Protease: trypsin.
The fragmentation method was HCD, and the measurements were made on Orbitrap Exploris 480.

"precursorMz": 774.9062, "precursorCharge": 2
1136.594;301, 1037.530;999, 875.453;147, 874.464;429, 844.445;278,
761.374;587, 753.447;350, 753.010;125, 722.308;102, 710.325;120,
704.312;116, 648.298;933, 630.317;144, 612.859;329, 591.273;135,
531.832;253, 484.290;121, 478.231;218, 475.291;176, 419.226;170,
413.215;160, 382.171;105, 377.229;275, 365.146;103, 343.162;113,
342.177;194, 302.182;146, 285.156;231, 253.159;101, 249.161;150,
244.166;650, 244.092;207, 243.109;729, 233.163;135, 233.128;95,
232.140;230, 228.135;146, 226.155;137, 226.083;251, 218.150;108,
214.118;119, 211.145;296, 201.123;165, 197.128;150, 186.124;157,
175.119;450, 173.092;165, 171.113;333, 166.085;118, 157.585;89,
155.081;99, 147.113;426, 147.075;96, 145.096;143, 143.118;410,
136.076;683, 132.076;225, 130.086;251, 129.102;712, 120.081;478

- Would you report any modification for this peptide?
  Nope.

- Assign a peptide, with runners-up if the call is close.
  GINQVYIIGGDGSQK - very high

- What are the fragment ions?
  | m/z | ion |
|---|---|
| 147.113 | y1 |
| 419.226 | y4 |
| 591.273 | y6 |
| 648.298 | y7 |
| 761.374 | y8 |
| 874.464 | y9 |
| 1037.530 | y10 |
| 1136.594 | y11 |
| 171.113 | b2 |
| 285.156 | b3 |
| 413.215 | b4 |
| 129.102 | y1-H2O |
| 130.086 | y1-NH3 |
| 143.118 | a2 |
| 228.135 | internal IGG |
| 342.177 | internal NQV |
| 343.162 | internal IGGD |
| 136.076 | imm. Y |

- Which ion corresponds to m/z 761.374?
  The signal at m/z 761.374 is annotated y8: the last 8 residues (IGGDGSQK), charge 1+.

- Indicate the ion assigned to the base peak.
  m/z 1037.530 corresponds to y10, i.e. the last 10 residues (YIIGGDGSQK), charge 1+.